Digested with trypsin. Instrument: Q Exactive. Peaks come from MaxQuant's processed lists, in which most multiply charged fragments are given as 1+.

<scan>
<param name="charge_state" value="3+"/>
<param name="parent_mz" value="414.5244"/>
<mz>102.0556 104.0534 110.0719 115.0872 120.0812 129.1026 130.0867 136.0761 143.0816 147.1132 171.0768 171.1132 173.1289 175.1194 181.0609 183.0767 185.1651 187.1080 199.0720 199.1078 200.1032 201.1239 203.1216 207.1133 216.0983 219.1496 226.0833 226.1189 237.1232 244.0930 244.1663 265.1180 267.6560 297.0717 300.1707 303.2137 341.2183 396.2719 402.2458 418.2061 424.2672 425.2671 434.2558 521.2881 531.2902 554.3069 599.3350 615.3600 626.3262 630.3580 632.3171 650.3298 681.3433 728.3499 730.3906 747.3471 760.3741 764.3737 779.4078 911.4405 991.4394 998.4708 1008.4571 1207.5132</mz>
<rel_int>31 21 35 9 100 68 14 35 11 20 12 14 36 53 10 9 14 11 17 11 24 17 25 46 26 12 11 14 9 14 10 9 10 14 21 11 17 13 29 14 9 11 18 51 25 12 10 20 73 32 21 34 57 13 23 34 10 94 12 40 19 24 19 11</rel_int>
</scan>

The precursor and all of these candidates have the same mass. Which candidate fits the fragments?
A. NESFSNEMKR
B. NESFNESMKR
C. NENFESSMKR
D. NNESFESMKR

Which one? B, NESFNESMKR. Matched b and y ion counts: 7 for A, 9 for B, 6 for C and 5 for D.

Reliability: high, 99%
Identified fragments: imm. F 120.08, y6+ 764.37, y1+ 175.12, y4+ 521.29, y7+ 911.44, y5+ 650.33, y6-NH3+ 747.35, imm. E 102.06, a2+ 216.10, y8+ 998.47, imm. M 104.05, y5-H2O+ 632.32, y3+ 434.26, b2+ 244.09, y2+ 303.21, b2-H2O+ 226.08